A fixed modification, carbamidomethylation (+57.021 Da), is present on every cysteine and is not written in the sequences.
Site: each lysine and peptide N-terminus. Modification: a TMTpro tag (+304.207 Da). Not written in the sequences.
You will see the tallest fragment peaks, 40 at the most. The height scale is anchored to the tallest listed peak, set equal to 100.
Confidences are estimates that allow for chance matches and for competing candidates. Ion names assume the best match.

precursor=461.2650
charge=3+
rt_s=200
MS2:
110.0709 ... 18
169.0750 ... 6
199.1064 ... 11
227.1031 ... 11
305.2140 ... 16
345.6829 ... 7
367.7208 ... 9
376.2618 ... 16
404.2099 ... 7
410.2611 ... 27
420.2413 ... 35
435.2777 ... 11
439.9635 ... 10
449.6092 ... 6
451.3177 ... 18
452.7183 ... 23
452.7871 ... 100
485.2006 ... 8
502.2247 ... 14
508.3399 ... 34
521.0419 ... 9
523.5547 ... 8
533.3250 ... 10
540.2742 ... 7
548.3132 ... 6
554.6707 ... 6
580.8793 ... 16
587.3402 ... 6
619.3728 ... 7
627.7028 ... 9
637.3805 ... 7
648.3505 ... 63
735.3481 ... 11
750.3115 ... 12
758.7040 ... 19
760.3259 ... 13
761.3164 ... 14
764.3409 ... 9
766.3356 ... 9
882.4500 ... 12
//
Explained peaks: 305.2140 [tag ion], 367.7208 [y4²⁺], 420.2413 [b1], 451.3177 [y1], 508.3399 [y2], 533.3250 [b2], 619.3728 [y3-H2O], 637.3805 [y3], 648.3505 [b3]
Peptide call: DIDPEGK
How sure: 99%
Mods: only the fixed ones
Calculated monoisotopic mass: 1380.7746 Da
Precursor error: -1.0 ppm
Intensity explained: 31%
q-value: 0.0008
Protein match: DNA-directed RNA polymerases I, II, and III subunit RPABC3 (POLR2H, P52434)
Residues whose order the peaks leave open: none

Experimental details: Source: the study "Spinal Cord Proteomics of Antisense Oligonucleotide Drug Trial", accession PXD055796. The specimen is from Homo sapiens. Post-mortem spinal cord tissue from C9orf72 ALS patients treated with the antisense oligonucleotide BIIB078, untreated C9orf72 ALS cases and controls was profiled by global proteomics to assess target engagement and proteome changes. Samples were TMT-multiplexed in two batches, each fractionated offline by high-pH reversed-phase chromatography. Recorded for this sample: run type: fraction series; material: spinal cord tissue; extract: high-pH reversed-phase peptide fraction; fraction: 49. Digest: trypsin. Spectra were acquired by HCD fragmentation; the instrument was Orbitrap Astral.